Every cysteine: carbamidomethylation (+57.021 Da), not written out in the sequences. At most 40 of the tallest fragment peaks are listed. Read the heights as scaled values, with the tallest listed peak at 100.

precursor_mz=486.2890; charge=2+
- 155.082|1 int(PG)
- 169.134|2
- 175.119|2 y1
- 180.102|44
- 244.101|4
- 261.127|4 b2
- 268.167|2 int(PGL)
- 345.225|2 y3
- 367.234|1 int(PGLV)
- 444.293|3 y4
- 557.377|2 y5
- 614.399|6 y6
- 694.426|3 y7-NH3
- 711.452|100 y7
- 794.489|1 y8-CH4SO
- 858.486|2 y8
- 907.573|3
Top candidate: LM[Oxidation]PGLVGLR (very strong, 99%)
Modified residues: oxidation on M2 | Chemical formula: C43H78N12O11S | Monoisotopic mass: 970.5634 Da | Error: +0.1 ppm | Matched intensity: 71% | Cleavages seen: 7 of 8 | Species: Trichoplusia ni | Observed mass: 970.563 Da

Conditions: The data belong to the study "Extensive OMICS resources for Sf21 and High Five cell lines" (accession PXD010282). Species in the dataset: Spodoptera frugiperda and Trichoplusia ni. Sample details: strain: High Five; material: cells; extract: tryptic peptides, high pH reversed-phase prefractionated; method: MaxQuant Andromeda peak list, HCD FTMS. Protein cleavage by trypsin. Fragment m/z values are singly charged equivalents where a charge could be assigned, and as recorded otherwise.